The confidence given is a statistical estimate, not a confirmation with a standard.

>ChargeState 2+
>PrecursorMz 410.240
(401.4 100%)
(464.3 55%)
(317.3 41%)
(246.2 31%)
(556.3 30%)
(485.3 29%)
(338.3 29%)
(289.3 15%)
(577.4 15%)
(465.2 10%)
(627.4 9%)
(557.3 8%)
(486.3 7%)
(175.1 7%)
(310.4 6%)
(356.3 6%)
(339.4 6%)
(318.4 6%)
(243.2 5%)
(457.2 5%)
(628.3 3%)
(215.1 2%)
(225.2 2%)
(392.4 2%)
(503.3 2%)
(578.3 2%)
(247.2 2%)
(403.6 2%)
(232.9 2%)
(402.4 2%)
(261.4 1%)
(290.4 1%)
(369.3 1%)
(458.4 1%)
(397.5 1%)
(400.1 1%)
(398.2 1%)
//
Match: ELIFAAR 0.99
Modifications: none | Molecular formula: C38H62N10O10 | Monoisotopic mass: 818.4650 Da | Backbone bonds with an ion: 5 of 6 | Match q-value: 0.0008
Peak annotations: precursor-H2O++ at 401.4; y4 at 464.3; y3 at 317.3; y2 at 246.2; b5-H2O at 556.3; b4-H2O at 485.3; b3-H2O at 338.3; y5++ at 289.3; y5 at 577.4; y4 13C at 465.2; b6-H2O at 627.4; b5-H2O 13C at 557.3; b4-H2O 13C at 486.3; y1 at 175.1; b3 at 356.3; b2 at 243.2; b6-H2O 13C at 628.3; a2 at 215.1; b2-H2O at 225.2; b4 at 503.3; y5 13C at 578.3

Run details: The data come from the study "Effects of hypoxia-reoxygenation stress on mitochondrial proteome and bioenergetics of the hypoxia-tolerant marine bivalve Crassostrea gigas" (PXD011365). The sample derives from Magallana gigas. Experimental condition: material: gill mitochondria; extract: phosphoprotein-enriched mitochondrial proteins. Proteolytic enzyme: trypsin. The fragment scans are low resolution (about ±0.5 m/z).